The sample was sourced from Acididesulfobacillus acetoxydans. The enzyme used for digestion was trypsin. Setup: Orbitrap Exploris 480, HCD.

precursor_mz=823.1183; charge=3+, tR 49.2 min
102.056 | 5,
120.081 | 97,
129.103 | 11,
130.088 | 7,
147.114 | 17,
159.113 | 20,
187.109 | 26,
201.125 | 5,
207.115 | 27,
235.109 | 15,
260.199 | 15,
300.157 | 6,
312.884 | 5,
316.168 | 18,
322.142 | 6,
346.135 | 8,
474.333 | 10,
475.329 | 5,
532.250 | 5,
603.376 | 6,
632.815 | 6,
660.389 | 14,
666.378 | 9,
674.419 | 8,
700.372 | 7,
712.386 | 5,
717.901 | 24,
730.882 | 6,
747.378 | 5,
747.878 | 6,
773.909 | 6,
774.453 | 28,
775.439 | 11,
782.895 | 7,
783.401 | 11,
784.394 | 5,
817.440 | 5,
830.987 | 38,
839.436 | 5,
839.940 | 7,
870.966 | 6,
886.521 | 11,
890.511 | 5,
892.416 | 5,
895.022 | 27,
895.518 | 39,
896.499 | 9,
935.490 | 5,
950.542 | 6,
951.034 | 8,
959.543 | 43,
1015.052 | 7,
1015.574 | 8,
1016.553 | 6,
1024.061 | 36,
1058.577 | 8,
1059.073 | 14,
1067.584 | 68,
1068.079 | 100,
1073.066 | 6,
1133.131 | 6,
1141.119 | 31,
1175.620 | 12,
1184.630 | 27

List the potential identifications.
{"VSFSEEQLLDNYRVLAETLIK": 0.99}

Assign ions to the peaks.
imm. E = 102.056, imm. F = 120.081, y1-H2O = 129.103, y1-NH3 = 130.088, y1 = 147.114, a2 = 159.113, b2 = 187.109, SF-CO internal = 207.115, SF internal = 235.109, y2 = 260.199, b3-H2O = 316.168, SFS internal = 322.142, y4 = 474.333, b5-H2O = 532.250, y5 = 603.376, y11++ = 660.389, y6 = 674.419, y12++ = 717.901, y13++ = 774.453, p-NH3+++ = 817.440, y14++ = 830.987, y15-NH3++ = 886.521, y15++ = 895.022, y15++ iso1 = 895.518, y16-H2O++ = 950.542, y16-NH3++ = 951.034, y16++ = 959.543, y17-H2O++ = 1015.052, y17++ = 1024.061, y18-H2O++ = 1058.577, y18-NH3++ = 1059.073, y18++ = 1067.584, y18++ iso1 = 1068.079, y19++ = 1141.119, y20-H2O++ = 1175.620, y20++ = 1184.630

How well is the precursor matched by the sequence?
Calculated m/z: 823.1075; error: +13.1 ppm.

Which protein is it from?
Large ribosomal subunit protein uL1 (rplA, A0A8S0X3I8), residues 178 to 198.